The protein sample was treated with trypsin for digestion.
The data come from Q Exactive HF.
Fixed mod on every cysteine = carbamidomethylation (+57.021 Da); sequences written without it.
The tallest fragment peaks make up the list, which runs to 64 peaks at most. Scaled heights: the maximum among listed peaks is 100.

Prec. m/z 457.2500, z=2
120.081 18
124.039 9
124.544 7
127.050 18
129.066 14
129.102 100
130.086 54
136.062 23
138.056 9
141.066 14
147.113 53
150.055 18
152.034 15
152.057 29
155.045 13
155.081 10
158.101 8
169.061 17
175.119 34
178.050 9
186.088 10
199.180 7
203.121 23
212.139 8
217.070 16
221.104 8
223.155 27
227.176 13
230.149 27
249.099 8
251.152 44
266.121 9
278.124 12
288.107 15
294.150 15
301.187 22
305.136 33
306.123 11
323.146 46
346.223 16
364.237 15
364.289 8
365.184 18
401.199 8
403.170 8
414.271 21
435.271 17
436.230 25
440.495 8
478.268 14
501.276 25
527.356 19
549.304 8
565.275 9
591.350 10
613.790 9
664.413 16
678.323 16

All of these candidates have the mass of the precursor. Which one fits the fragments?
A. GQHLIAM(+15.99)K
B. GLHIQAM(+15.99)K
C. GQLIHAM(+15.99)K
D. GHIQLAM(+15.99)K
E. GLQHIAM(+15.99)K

A, that is, GQHLIAM(+15.99)K.

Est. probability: 0.99
Fragment assignments:
- 147.113: y1
- 294.150: y2
- 365.184: y3
- 478.268: y4
- 591.350: y5
- 186.088: b2
- 323.146: b3
- 436.230: b4
- 549.304: b5
- 129.102: y1-H2O
- 130.086: y1-NH3
- 230.149: y2-CH4SO
- 301.187: y3-CH4SO
- 414.271: y4-CH4SO
- 527.356: y5-CH4SO
- 664.413: y6-CH4SO
- 169.061: b2-NH3
- 305.136: b3-H2O
- 306.123: b3-NH3
- 435.271: int. HLIA